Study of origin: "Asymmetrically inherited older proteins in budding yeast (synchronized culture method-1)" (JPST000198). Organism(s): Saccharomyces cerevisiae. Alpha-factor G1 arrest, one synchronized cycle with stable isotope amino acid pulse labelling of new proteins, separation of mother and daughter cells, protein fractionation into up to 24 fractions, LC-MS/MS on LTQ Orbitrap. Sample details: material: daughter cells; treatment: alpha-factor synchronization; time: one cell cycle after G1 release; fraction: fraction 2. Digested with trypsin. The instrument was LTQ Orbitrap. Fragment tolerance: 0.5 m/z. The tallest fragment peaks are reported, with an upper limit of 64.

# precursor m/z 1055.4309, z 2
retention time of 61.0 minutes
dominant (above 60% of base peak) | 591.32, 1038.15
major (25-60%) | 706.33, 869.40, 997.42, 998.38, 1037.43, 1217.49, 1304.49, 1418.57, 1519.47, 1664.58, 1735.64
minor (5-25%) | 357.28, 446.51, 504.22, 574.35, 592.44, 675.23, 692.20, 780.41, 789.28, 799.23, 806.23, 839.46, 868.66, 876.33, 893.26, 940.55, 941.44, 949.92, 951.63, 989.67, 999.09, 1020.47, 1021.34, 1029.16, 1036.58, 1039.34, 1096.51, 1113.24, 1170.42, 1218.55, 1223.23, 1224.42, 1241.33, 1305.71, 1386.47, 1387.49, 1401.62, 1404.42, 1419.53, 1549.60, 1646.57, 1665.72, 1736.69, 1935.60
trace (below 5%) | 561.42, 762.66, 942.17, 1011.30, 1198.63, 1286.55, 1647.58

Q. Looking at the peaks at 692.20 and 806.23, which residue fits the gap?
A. The step is 114.03; asparagine (N) has residue mass 114.04 and matches it.

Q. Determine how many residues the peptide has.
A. Peptide length = 19 residues.

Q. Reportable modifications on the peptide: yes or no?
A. No modification to report.

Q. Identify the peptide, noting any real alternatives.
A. NPYADMNSYGGAYDSNTNR, probability 0.99

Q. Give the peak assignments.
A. y5 = 591.32; y7 = 869.40; y12 = 1304.49; y6 = 706.33; y11 = 1217.49; y16 = 1735.64; y13 = 1418.57; y9 = 997.42; y10-NH3 = 1037.43; y15 = 1664.58; b14 = 1519.47; y17(2+) = 949.92; y8 = 940.55; y14 = 1549.60; b12 = 1241.33; y8 isotope = 941.44; b13 = 1404.42; b8 = 893.26; b7 = 806.23; b6-NH3 = 675.23; b6 = 692.20; b12-NH3 = 1224.42; b13-NH3 = 1387.49; y16(2+) = 868.66; y4 = 504.22; b8-NH3 = 876.33; y16 isotope = 1736.69; y5-NH3 = 574.35; y5 isotope = 592.44; b7-NH3 = 789.28; b10 = 1113.24; b13-H2O = 1386.47; y13-NH3 = 1401.62; b10-NH3 = 1096.51; y11 isotope = 1218.55; y15-H2O = 1646.57; y15 isotope = 1665.72; b18 = 1935.60; y13 isotope = 1419.53; b11 = 1170.42; y12-H2O = 1286.55

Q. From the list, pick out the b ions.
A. b6, b7, b8, b10, b11, b12, b13, b14 and b18.

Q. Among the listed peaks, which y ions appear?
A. y4, y5, y6, y7, y8, y9, y11, y12, y13, y14, y15, y16 and y17.

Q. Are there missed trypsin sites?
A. It has none.